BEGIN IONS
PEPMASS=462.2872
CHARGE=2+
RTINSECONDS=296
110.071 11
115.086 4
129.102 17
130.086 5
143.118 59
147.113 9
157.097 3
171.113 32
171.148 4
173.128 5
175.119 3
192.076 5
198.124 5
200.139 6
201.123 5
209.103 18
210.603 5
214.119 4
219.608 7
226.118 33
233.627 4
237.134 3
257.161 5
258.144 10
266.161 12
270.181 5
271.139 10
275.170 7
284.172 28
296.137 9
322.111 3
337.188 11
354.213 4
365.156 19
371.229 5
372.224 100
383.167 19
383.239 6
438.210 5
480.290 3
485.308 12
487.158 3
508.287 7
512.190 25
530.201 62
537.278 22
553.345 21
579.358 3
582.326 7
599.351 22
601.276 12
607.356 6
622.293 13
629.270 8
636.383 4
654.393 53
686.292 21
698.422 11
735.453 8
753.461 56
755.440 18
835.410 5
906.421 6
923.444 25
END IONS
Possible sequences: {"AVVTGLVHK": 0.99}
Share of listed intensity explained: 36%; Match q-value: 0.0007; Measured neutral mass: 922.560 Da; Stretches of unproven order: A1-V2, G5-L6
Peak annotations:
y(1) 147.113
y(2) 284.172
y(3) 383.239
y(5) 553.345
y(6) 654.393
y(7) 753.461
b(2) 171.113
b(3) 270.181
b(4) 371.229
y(1)-H2O 129.102
y(1)-NH3 130.086
y(2)-H2O 266.161
y(6)-H2O 636.383
y(7)-H2O 735.453
a(2) 143.118
internal-VTG 258.144
immonium H 110.071

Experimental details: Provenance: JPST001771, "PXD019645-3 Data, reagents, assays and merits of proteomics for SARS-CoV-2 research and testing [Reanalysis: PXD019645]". Cell lysates digested, peptides fractionated into many fractions (possibly stable isotope labelled), analysed by LC-MS/MS on an Orbitrap Fusion Lumos; reanalysed with MaxQuant. The protease here was trypsin. Instrument = Orbitrap Fusion Lumos.